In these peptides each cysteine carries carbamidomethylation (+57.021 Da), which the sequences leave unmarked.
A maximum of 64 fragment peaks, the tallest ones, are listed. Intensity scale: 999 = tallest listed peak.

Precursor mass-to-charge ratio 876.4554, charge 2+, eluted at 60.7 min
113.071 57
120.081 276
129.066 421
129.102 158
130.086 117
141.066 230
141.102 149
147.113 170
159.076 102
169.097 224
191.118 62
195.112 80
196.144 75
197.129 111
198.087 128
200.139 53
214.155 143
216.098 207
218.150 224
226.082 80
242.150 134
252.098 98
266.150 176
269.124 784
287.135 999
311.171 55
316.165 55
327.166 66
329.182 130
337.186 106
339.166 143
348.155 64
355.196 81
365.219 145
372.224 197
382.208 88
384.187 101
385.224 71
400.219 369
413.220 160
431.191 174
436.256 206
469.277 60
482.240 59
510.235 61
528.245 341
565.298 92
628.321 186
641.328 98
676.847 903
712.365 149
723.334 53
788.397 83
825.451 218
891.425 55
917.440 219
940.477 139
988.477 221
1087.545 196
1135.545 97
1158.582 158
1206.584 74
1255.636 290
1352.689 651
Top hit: ASQLPPAFDLFEAFAK
Reliability: 0.99
PTMs: none; Calculated monoisotopic mass: 1750.8930 Da; Precursor mass error: +1.8 ppm; Cleavages seen: 14 of 15; Protein match: Histone-lysine N-methyltransferase SMYD3 (SMYD3, Q9H7B4); Position in protein: 162-177; Measured neutral mass: 1750.896 Da
Ion assignments: 147.113 -> y1 | 218.150 -> y2 | 365.219 -> y3 | 436.256 -> y4 | 565.298 -> y5 | 712.365 -> y6 | 825.451 -> y7 | 940.477 -> y8 | 1087.545 -> y9 | 1158.582 -> y10 | 1255.636 -> y11 | 628.321 -> y11^2 | 1352.689 -> y12 | 676.847 -> y12^2 | 159.076 -> b2 | 287.135 -> b3 | 400.219 -> b4 | 129.102 -> y1-18 | 130.086 -> y1-17 | 200.139 -> y2-18 | 141.066 -> b2-18 | 269.124 -> b3-18 | 382.208 -> b4-18 | 372.224 -> a4 | 141.102 -> int(PA-28) | 169.097 -> int(PA) | 195.112 -> int(PP) | 198.087 -> int(SQ-18) | 214.155 -> int(QL-28) | 216.098 -> int(SQ) | 242.150 -> int(QL) | 266.150 -> int(PPA) | 311.171 -> int(SQL-18) | 316.165 -> int(PAF) | 329.182 -> int(SQL) | 348.155 -> int(FEA) | 413.220 -> int(PPAF) | 431.191 -> int(PAFD) | 528.245 -> int(PPAFD) | 641.328 -> int(PPAFDL) | 120.081 -> immonium F

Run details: Organism: Homo sapiens. Fragmentation method: HCD.